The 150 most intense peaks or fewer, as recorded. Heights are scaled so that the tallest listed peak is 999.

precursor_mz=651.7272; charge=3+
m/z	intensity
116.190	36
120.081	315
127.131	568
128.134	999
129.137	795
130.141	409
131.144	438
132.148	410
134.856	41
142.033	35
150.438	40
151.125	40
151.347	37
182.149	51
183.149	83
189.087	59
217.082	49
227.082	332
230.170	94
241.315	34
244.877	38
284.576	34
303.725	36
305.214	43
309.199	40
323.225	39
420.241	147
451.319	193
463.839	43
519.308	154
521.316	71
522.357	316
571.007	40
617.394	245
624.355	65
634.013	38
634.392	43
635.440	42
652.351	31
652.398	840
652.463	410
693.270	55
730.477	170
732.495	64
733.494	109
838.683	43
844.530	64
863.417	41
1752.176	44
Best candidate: [TMTpro]-VVNLFSEQPLAK[TMTpro] (0.99)
Elemental formula: C78[13C]14H151N17[15N]4O24
Explained intensity: 60%
Taxon: Rattus norvegicus
Neutral mass: 1952.160 Da
Peak identities: immonium F 120.08; tag reporter 127.13; tag reporter 128.13; tag reporter 129.14; tag reporter 130.14; tag reporter 131.14; tag reporter 132.15; intact tag 305.21; y1 451.32; y2 522.36; b3 617.39; y3 635.44; b4 730.48; y4 732.50

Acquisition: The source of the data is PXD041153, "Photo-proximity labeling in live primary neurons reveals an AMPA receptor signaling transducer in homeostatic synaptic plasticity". Taxonomy: Rattus norvegicus. Sample conditions: material: primary neurons. Protease for the digest: trypsin. MS used: Orbitrap Exploris 480. Multiply charged fragments may be listed at their singly charged m/z, since the data were charge-deconvoluted.